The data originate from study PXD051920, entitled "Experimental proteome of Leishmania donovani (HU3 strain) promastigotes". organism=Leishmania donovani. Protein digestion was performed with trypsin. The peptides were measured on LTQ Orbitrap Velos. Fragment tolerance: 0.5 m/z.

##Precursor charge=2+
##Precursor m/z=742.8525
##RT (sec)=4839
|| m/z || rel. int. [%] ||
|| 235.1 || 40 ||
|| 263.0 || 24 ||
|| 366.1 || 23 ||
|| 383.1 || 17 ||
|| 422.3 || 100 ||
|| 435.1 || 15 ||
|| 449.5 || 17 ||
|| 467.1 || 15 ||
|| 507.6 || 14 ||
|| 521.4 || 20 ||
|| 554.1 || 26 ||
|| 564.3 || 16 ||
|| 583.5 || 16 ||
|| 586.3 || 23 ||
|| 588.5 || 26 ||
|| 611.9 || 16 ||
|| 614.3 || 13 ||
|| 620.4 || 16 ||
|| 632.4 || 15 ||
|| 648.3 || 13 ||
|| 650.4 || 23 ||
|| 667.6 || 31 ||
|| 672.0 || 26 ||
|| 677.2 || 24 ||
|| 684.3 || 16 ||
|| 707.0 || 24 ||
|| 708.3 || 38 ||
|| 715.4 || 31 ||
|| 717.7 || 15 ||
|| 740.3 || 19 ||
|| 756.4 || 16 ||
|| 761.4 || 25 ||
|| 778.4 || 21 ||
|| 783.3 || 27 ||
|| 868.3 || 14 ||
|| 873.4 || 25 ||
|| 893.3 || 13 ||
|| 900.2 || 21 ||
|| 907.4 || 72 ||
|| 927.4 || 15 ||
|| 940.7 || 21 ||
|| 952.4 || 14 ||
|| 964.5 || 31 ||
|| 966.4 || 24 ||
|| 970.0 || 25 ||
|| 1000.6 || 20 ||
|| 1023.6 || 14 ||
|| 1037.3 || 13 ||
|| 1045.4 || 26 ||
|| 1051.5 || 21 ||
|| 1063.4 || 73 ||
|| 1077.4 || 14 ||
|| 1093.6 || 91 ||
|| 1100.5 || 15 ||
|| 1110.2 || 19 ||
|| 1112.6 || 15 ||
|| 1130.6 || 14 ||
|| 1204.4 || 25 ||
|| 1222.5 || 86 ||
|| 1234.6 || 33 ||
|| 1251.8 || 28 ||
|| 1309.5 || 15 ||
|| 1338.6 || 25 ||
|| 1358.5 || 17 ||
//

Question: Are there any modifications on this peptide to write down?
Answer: No reportable modification.

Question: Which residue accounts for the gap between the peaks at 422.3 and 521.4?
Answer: The residue mass of valine (V) is 99.1, which matches the gap of 99.1.

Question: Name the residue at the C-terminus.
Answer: K, lysine.

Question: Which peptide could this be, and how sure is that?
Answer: YVEGEEQEVFQK [very high]

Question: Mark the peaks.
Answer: 422.3 y3, 521.4 y4, 650.4 y5, 778.4 y6, 907.4 y7, 1093.6 y9, 1222.5 y10, 611.9 y10^2, 263.0 b2, 964.5 b8, 1063.4 b9, 1338.6 b11, 761.4 y6-NH3, 1045.4 b9-H2O, 235.1 a2

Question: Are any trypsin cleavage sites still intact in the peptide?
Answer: The peptide contains none.